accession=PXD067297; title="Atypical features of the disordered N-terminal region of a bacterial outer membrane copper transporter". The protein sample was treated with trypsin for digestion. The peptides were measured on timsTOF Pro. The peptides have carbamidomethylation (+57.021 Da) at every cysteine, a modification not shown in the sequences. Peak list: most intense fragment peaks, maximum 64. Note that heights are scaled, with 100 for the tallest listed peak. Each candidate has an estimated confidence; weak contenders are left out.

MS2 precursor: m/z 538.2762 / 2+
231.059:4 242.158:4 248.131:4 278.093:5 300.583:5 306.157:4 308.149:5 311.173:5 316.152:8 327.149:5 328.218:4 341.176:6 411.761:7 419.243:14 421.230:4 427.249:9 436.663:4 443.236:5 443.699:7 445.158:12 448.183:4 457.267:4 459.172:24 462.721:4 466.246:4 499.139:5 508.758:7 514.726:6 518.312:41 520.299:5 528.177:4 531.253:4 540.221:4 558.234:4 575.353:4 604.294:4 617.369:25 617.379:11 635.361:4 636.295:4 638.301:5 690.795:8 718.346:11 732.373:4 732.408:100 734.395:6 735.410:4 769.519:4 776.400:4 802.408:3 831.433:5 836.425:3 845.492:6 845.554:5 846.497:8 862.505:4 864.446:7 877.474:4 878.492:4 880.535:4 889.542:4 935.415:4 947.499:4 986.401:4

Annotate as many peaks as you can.
| m/z | ion |
|---|---|
| 732.408 | y(6)+ |
| 518.312 | y(4)+ |
| 459.172 | b(4)+ |
| 419.243 | y(3)+ |
| 617.379 | y(5)+ |
| 316.152 | a(3)+ |
| 845.492 | y(7)+ |
| 540.221 | b(5)-H2O+ |
| 231.059 | b(2)+ |
| 306.157 | y(2)+ |
| 558.234 | b(5)+ |

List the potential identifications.
DDIDVVLMR - confident

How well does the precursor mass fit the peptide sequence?
Since the calculated m/z is 538.2762, the error works out to -0.1 ppm.

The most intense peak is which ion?
At m/z 732.408: y(6)+, corresponding to the last 6 residues (DVVLMR), charge 1+.